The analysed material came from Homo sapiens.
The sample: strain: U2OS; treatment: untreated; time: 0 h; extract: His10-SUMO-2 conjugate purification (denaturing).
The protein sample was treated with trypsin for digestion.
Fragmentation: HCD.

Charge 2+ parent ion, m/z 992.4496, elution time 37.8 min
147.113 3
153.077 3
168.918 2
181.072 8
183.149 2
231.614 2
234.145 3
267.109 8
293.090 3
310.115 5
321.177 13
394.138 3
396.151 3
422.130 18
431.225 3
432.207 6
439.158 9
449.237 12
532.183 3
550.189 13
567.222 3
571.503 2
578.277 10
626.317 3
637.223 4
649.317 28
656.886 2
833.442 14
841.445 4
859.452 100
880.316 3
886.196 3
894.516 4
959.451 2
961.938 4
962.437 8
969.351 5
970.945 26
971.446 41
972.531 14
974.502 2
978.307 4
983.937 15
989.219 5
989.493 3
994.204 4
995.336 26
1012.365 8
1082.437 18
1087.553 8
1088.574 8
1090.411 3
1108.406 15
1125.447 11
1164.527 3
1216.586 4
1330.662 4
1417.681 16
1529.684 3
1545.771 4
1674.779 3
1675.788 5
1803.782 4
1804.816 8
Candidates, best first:
#1 [Carbamyl]-HEEQSNEDIPIAEQSSK (prob. 0.99)
Modified residues: carbamylation on the N-terminus
Calculated mass: 1982.8817 Da
Precursor mass error: +1.5 ppm
Explained intensity: 61%
Source protein: TP53-binding protein 1 (TP53BP1, Q12888)
Protein positions: 218-234
Precursor neutral mass: 1982.885 Da
Fragment assignments: 859.452 is y8 | 649.317 is y6 | 995.336 is b8-NH3 | 1417.681 is y13 | 1108.406 is b9-NH3 | 983.937 is precursor-NH3^2 | 972.531 is y9 | 321.177 is y3 | 550.189 is b4-NH3 | 449.237 is y4 | 1125.447 is b9 | 578.277 is y5 | 439.158 is b3 | 181.072 is b1 | 1012.365 is b8 | 1087.553 is y10 | 432.207 is y4-NH3 | 310.115 is b2 | 1675.788 is y15+i | 841.445 is y8-H2O | 1330.662 is y12 | 637.223 is b5-NH3 | 431.225 is y4-H2O | 880.316 is b7-NH3 | 1674.779 is y15 | 567.222 is b4 | 147.113 is y1 | 234.145 is y2 | 626.317 is int. PIAEQS | 153.077 is a1